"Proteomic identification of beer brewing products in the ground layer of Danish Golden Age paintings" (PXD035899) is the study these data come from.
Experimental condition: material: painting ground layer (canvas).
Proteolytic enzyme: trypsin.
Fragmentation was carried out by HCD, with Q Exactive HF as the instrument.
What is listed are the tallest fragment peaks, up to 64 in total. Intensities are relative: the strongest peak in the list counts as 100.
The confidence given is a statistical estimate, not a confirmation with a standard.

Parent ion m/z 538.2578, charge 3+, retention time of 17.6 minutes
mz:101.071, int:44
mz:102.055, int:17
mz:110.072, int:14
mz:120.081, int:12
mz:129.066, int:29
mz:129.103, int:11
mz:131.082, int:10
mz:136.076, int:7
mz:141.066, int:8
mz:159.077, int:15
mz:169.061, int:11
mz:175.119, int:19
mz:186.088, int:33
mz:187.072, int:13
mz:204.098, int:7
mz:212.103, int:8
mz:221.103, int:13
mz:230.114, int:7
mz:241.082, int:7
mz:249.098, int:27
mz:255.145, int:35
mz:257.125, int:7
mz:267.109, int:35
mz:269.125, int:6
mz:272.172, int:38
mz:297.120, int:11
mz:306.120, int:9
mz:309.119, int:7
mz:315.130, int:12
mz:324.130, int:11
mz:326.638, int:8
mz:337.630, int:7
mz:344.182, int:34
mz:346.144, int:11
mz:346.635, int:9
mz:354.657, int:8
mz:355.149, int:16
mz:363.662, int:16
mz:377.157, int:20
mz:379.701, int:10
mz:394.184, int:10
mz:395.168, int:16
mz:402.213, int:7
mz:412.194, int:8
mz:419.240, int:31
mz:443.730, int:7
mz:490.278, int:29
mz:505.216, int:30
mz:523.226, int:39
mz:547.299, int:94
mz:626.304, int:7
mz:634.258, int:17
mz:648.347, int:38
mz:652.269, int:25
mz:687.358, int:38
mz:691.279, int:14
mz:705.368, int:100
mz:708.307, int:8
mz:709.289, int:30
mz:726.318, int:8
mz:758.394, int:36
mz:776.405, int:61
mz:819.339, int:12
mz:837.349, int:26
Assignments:
| m/z | ion |
|---|---|
| 175.119 | y1 |
| 272.172 | y2 |
| 419.240 | y3 |
| 490.278 | y4 |
| 547.299 | y5 |
| 648.347 | y6 |
| 705.368 | y7 |
| 776.405 | y8 |
| 267.109 | b2 |
| 324.130 | b3 |
| 395.168 | b4 |
| 523.226 | b5 |
| 652.269 | b6 |
| 326.638 | b6(2+) |
| 709.289 | b7 |
| 355.149 | b7(2+) |
| 837.349 | b8 |
| 255.145 | y2-NH3 |
| 402.213 | y3-NH3 |
| 687.358 | y7-H2O |
| 344.182 | y7-H2O(2+) |
| 758.394 | y8-H2O |
| 379.701 | y8-H2O(2+) |
| 443.730 | y9-H2O(2+) |
| 249.098 | b2-H2O |
| 306.120 | b3-H2O |
| 377.157 | b4-H2O |
| 505.216 | b5-H2O |
| 634.258 | b6-H2O |
| 691.279 | b7-H2O |
| 346.144 | b7-H2O(2+) |
| 346.635 | b7-NH3(2+) |
| 819.339 | b8-H2O |
| 102.055 | a1 |
| 129.066 | internal GA |
| 131.082 | internal GT-CO |
| 141.066 | internal GT-H2O |
| 159.077 | internal GT |
| 169.061 | internal EG-H2O |
| 186.088 | internal GQ |
| 187.072 | internal EG |
| 212.103 | internal AGT-H2O |
| 230.114 | internal AGT |
| 257.125 | internal GAQ |
| 297.120 | internal QEG-H2O |
| 315.130 | internal QEG |
| 394.184 | internal HGAQ |
| 101.071 | imm. Q |
| 110.072 | imm. H |
| 120.081 | imm. F |
Candidate: EHGAQEGQAGTGAFPR
Probability: 0.99
PTMs: none | Error: +7.8 ppm | Measured neutral mass: 1611.752 Da